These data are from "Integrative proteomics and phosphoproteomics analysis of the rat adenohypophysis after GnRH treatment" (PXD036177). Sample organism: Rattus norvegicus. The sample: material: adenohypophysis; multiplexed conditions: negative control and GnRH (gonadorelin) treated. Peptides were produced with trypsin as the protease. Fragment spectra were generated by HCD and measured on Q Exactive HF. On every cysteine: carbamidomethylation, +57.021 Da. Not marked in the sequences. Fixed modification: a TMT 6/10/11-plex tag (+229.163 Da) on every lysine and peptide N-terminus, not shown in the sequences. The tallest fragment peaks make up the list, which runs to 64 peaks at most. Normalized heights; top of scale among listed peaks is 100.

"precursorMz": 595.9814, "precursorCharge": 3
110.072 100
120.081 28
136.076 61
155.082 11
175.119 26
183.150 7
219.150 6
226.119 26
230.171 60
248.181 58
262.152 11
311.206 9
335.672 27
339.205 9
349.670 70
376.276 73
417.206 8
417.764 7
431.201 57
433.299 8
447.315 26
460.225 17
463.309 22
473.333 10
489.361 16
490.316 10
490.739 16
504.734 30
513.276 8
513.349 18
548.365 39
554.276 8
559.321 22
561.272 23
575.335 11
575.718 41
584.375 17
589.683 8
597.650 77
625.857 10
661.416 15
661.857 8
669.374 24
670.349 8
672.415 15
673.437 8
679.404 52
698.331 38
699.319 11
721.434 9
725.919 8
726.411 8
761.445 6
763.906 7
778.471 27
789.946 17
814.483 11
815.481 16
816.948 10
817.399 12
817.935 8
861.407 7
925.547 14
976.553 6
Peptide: DDTHYFVMTAK
Assignment confidence: secure
Molecular formula: C75[13C]8H126N16[15N]2O23S; Monoisotopic mass: 1784.9173 Da; Share of listed intensity explained: 51%; Bonds covered: 9 of 10; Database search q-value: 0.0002; Order not fixed by the main ion series: D1-D2
Annotation: imm(H) at 110.072, imm(F) at 120.081, imm(Y) at 136.076, tag ion at 230.171, b(4)(2+) at 349.670, y(1) at 376.276, b(5)(2+) at 431.201, y(2) at 447.315, b(2) at 460.225, b(6)(2+) at 504.734, y(3) at 548.365, b(7)(2+) at 554.276, b(3) at 561.272, y(4) at 679.404, b(4) at 698.331, y(5)-17 at 761.445, y(5) at 778.471, y(6) at 925.547